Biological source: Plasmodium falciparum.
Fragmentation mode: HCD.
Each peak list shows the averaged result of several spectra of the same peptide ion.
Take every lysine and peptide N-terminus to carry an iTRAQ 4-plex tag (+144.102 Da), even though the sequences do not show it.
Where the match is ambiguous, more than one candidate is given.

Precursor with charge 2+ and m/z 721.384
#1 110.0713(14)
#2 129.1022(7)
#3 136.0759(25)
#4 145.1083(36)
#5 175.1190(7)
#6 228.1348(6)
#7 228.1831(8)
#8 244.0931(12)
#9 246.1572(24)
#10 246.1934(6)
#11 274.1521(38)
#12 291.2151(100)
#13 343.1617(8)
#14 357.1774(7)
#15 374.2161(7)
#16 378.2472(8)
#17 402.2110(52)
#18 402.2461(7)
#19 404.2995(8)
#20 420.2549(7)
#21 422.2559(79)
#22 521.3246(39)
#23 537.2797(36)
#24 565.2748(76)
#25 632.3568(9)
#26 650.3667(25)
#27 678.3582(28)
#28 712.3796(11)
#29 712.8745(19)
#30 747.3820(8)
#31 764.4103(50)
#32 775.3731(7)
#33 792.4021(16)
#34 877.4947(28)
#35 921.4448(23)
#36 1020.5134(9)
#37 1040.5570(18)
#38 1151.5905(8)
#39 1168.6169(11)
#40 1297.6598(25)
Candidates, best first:
- EQYINEVMK [confident]
Modified residues: only the fixed ones
Molecular formula: C58[13C]6H104N14[15N]2O19S
Theoretical neutral mass: 1440.7526 Da
Share of listed intensity explained: 88%
Backbone bonds with an ion: 8 of 8
Order taken from the database: none
Peaks accounted for:
#1 110.0713(14) <?>
#2 129.1022(7) <?>
#3 136.0759(25) <Y immonium>
#4 145.1083(36) <whole tag>
#5 175.1190(7) <?>
#6 228.1348(6) <IN internal>
#7 228.1831(8) <?>
#8 244.0931(12) <NE internal>
#9 246.1572(24) <a1>
#10 246.1934(6) <?>
#11 274.1521(38) <b1>
#12 291.2151(100) <y1>
#13 343.1617(8) <NEV internal>
#14 357.1774(7) <INE internal>
#15 374.2161(7) <a2>
#16 378.2472(8) <?>
#17 402.2110(52) <b2>
#18 402.2461(7) <?>
#19 404.2995(8) <?>
#20 420.2549(7) <?>
#21 422.2559(79) <y2>
#22 521.3246(39) <y3>
#23 537.2797(36) <a3>
#24 565.2748(76) <b3>
#25 632.3568(9) <y4-18>
#26 650.3667(25) <y4>
#27 678.3582(28) <b4>
#28 712.3796(11) <parent-18(2+)>
#29 712.8745(19) <parent-17(2+)>
#30 747.3820(8) <y5-17>
#31 764.4103(50) <y5>
#32 775.3731(7) <b5-17>
#33 792.4021(16) <b5>
#34 877.4947(28) <y6>
#35 921.4448(23) <b6>
#36 1020.5134(9) <b7>
#37 1040.5570(18) <y7>
#38 1151.5905(8) <?>
#39 1168.6169(11) <y8>
#40 1297.6598(25) <?>